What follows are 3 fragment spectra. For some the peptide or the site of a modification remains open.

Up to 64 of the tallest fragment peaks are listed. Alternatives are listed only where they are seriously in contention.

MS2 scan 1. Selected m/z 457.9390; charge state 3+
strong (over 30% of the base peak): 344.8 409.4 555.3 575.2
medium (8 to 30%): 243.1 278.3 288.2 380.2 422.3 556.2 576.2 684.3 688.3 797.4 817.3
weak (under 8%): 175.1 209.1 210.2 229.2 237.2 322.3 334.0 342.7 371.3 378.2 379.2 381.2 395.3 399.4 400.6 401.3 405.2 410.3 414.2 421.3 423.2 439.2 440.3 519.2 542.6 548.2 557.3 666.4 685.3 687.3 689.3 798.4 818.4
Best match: HVPLQIEPGLLR (firm, 99%)
Formula: C63H106N18O16
Monoisotopic mass: 1370.8034 Da
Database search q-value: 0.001
Neutral mass: 1370.795 Da
Peaks accounted for: 555.3 (y5); 278.3 (y5²⁺); 684.3 (y6); 797.4 (y7); 399.4 (y7²⁺); 237.2 (b2); 575.2 (b5); 688.3 (b6); 344.8 (b6²⁺); 817.3 (b7); 409.4 (b7²⁺); 288.2 (b5²⁺ or y2); 556.2 (y5 M+1); 576.2 (b5 M+1); 685.3 (y6 M+1); 689.3 (b6 M+1); 798.4 (y7 M+1); 818.4 (b7 M+1)

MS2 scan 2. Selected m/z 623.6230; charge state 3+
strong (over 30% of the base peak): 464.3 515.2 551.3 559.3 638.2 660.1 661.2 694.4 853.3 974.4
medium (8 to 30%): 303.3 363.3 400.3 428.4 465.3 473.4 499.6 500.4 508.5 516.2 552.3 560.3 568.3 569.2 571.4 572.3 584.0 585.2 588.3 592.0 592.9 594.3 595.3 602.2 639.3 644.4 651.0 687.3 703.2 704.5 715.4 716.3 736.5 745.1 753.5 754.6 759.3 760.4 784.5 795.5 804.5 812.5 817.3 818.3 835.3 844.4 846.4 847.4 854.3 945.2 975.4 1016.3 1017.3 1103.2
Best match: not identified
Neutral mass: 1867.847 Da

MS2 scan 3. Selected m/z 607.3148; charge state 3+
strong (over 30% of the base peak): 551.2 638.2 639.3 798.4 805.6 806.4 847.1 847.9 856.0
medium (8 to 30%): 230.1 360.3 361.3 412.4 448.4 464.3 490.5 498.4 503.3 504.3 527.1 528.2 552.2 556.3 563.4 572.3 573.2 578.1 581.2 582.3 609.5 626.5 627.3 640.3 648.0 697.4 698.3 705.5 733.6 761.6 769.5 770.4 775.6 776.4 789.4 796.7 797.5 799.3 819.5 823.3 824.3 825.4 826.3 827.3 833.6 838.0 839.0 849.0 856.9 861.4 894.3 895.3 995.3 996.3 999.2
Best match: no peptide assigned
Neutral mass: 1818.923 Da

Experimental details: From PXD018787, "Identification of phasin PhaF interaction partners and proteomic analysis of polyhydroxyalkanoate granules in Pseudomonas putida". Sample origin: Pseudomonas putida KT2440. Conditions of this sample: strain: KT2440; material: soluble cell lysate, Ni-Sepharose eluate; treatment: His6-PhaF bait pull-down; medium: M63 nitrogen-limited minimal medium with 15 mM sodium octanoate; time: 24 hours; extract: Ni-Sepharose affinity elution. Cleavage enzyme: trypsin. MS2 spectra: CID, acquired on LTQ Orbitrap Velos. Fragment m/z values are accurate only to about 0.5.